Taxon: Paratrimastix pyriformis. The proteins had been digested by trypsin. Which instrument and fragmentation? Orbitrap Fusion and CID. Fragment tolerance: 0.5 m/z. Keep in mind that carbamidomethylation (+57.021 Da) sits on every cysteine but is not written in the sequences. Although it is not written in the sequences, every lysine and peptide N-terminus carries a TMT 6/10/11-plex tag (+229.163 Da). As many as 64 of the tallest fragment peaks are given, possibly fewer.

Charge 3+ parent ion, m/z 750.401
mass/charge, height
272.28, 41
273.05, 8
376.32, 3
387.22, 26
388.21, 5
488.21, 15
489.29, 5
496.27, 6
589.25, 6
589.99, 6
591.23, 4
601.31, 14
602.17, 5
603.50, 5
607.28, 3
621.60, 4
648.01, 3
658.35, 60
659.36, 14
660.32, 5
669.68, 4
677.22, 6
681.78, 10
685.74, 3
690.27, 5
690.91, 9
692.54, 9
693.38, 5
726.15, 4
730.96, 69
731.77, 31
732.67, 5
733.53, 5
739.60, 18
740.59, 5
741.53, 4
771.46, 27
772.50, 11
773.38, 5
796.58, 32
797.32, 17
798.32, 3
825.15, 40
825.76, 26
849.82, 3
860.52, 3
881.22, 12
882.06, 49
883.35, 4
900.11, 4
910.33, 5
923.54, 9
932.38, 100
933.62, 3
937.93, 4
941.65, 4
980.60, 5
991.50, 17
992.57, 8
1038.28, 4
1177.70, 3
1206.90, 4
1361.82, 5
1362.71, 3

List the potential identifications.
LFTTPAMWDSVLGITDPR - 0.99

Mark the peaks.
y2+: 272.28
y3+: 387.22
y3+ iso1: 388.21
y4+: 488.21
y4+ iso1: 489.29
y5+: 601.31
y5+ iso1: 602.17
y6+: 658.35
y6+ iso1: 659.36
b10-H2O++ or b10-NH3++: 681.78
b10++: 690.27
b4+: 692.54
b4+ iso1: 693.38
y13++: 730.96
y7+: 771.46
y7+ iso1: 772.50
b12++: 796.58
b13++: 825.15
b6+: 860.52
b15++: 932.38
b16-H2O++: 980.60
b7+: 991.50
b7+ iso1: 992.57
b17++: 1038.28
b8+: 1177.70

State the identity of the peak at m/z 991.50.
Peak at m/z 991.50, assigned b7+: the first 7 residues (LFTTPAM), charge 1+.

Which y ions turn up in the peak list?
y2, y3, y4, y5, y6, y7 and y13.